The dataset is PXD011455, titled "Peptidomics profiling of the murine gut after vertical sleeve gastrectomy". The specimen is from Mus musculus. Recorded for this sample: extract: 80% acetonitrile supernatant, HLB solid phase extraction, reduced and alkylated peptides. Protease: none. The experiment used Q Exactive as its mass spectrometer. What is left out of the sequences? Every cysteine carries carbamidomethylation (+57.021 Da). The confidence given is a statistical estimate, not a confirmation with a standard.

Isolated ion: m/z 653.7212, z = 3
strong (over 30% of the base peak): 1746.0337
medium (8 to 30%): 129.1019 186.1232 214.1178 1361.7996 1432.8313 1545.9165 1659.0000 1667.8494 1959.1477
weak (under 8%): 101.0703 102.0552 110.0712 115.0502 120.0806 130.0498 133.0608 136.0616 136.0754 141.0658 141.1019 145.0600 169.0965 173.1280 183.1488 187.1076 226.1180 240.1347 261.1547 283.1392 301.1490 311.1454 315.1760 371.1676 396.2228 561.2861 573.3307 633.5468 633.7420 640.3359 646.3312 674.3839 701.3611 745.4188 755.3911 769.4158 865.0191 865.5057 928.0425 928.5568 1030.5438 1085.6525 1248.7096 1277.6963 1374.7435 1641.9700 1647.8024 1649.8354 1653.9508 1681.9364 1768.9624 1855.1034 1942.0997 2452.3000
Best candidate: NVSLLALYKGKKERPRS (prob. 90%)
Modified residues: none | Calculated mass: 1958.1425 Da | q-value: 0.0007 | Source protein: Small ribosomal subunit protein uS12 (Rps23, P62267) | Location: 127-143 | Stretches of unproven order: N1-V2, K9-S17
Peak identities:
mz,ion
1085.6525,y9
1248.7096,y10
1361.7996,y11
1432.8313,y12
1545.9165,y13
1659.0000,y14
1746.0337,y15
214.1178,b2
301.1490,b3
1641.9700,y14-NH3
283.1392,b3-H2O
396.2228,b4-H2O
186.1232,a2
1959.1477,prec
169.0965,internal VS-H2O
187.1076,internal VS
102.0552,immonium E
136.0754,immonium Y